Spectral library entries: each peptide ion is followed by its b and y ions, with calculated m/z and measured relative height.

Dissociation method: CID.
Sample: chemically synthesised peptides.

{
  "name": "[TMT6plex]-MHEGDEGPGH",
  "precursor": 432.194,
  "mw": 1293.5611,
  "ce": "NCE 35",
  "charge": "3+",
  "mass": [155.579,156.077,213.098,248.611,249.638,306.125,310.151,314.160,342.670,361.211,367.172,399.157,400.184,464.705,467.686,493.216,496.215,498.270,541.742,570.253,611.242,627.312,668.263,684.334,797.306,799.361,928.403,985.425],
  "intensity": [2,21,6,2,22,2,13,46,31,18,43,9,100,37,2,31,14,78,16,79,13,5,36,2,7,4,2,3],
  "assignment": ["y3(2+)","y1","y2","y5(2+)","b2(2+)","y6(2+)","y3","b3(2+)","b4(2+)","b1","y4","y8(2+)","b5(2+)","b6(2+)","y9(2+)","b7(2+)","y5","b2","b8(2+)","b9(2+)","y6","b3","y7","b4","y8","b5","b6","b7"]
}

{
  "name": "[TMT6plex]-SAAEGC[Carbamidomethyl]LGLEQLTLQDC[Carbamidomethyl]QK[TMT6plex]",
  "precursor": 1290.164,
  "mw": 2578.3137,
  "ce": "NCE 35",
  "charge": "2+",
  "mass": [376.276,388.239,459.276,504.334,588.319,645.341,664.365,746.387,779.392,802.929,805.371,831.440,887.982,907.451,918.455,967.997,975.477,996.508,1020.535,1061.030,1088.561,1121.582,1132.067,1217.603,1234.666,1345.662,1362.725,1458.746,1491.767,1559.794,1604.852,1661.873,1672.878,1774.957,1800.936,1915.963,1934.988,1992.009],
  "intensity": [8,8,10,7,40,15,100,2,36,5,38,1,3,49,41,3,34,7,43,12,36,61,4,53,40,61,35,46,32,23,9,56,28,18,26,60,6,28],
  "assignment": ["y1","b2","b3","y2","b4","b5","y3","y10(2+)","y4","y11(2+)","b6","y12(2+)","y13(2+)","y5","b7","y14(2+)","b8","y15(2+)","y6","y16(2+)","b9","y7","y18(2+)","b10","y8","b11","y9","b12","y10","b13","y11","y12","b14","y13","b15","b16","y14","y15"]
}

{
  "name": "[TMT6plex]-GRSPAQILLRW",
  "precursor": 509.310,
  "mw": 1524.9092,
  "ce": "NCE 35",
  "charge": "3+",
  "mass": [222.150,265.666,349.711,350.729,413.740,470.282,474.282,498.803,526.824,583.366,587.366,700.450,828.509],
  "intensity": [12,12,25,12,38,50,25,25,100,63,50,38,12],
  "assignment": ["b2(2+)","b3(2+)","b5(2+)","y5(2+)","b6(2+)","b7(2+)","y3","y8(2+)","b8(2+)","b9(2+)","y4","y5","y6"]
}